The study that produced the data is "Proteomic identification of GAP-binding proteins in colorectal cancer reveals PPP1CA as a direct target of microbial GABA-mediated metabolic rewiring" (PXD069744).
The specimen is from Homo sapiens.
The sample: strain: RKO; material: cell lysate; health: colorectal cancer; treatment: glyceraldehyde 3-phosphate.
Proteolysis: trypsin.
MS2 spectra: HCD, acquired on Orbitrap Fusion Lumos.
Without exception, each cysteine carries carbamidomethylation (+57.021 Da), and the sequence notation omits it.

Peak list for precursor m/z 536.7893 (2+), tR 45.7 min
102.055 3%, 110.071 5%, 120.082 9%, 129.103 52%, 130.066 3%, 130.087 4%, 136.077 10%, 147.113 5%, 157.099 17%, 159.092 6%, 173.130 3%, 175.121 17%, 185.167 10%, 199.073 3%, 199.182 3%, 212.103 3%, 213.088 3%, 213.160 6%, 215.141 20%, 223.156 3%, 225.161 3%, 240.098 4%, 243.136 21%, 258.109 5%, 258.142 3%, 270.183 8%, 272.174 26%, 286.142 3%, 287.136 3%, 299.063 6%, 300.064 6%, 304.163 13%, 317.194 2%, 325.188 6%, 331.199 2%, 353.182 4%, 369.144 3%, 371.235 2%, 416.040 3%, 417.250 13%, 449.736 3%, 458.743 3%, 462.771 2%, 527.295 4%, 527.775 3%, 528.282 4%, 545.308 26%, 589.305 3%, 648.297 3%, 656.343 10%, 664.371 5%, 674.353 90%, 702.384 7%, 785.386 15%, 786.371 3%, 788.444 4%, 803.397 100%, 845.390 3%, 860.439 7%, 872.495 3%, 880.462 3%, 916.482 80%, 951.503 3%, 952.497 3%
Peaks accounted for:
y1 +R 175.121
y2 +E 304.163
y3 +I 417.250
y4 +Q 545.308
y5 +E 674.353
y6 +E 803.397
y7 +L 916.482
y7^2+ 458.743
b2 +GV 157.099
b3 +L 270.183
y2-NH3 287.136
y4-H2O 527.295
y5-H2O 656.343
y6-H2O 785.386
y6-NH3 786.371
y7-H2O^2+ 449.736
a2 129.103
p-NH3^2+ 528.282
int. VL-CO 185.167
int. VL 213.160
int. LE-CO 215.141
int. EQ-H2O 240.098
int. LE 243.136
int. EQ 258.109
E immonium 102.055
ID: GVLEEQIER [secure, 99%]
Mods: none
Chemical formula: C45H77N13O17
Explained intensity: 74%
From protein: Nuclear cap-binding protein subunit 1 (NCBP1, Q09161)
Location: 686-694
Protein's organism: Homo sapiens